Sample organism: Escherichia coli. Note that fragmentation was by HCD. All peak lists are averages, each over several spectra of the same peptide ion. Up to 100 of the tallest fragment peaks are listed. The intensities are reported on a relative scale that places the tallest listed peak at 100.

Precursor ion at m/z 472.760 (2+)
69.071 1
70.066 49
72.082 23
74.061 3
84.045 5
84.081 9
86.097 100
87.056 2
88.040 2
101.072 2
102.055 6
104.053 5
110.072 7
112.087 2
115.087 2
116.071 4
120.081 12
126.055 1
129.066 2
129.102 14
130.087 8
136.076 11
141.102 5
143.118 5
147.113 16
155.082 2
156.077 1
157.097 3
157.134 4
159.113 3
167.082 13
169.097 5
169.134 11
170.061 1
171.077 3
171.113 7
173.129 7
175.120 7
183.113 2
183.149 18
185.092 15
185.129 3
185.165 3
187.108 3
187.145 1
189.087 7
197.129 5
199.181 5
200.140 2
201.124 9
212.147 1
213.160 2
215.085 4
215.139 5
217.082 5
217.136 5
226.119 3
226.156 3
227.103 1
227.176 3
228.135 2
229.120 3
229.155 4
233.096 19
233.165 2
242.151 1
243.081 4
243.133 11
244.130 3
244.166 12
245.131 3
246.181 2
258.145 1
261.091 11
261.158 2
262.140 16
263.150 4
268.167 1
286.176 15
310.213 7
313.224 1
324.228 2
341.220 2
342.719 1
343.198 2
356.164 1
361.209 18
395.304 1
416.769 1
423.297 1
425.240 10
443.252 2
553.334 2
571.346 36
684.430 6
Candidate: EMLPLVDK
Assignment confidence: about even
Not ruled out: EMLPIVDK (less likely)
Fragment ions for the leading candidate: imm P (70.066), imm V (72.082), imm E-H2O (84.045), imm K-NH3 (84.081), imm L/I (86.097), imm D (88.040), a1 (102.055), imm M (104.053), y1-H2O (129.102), y1-NH3 (130.087), y1 (147.113), internal-LV-CO (185.165), internal-LV (213.160), internal-ML-CO (217.136), a2 (233.096), b2-H2O (243.081), y2-H2O (244.130), internal-ML (245.131), b2 (261.091), y2 (262.140), y5++ (286.176), internal-PLV (310.213), internal-LPL (324.228), y6++ (342.719), y3-H2O (343.198), b3-H2O (356.164), y3 (361.209), internal-LPLV (423.297), internal-PLVD (425.240), y5-H2O (553.334), y5 (571.346), y6 (684.430)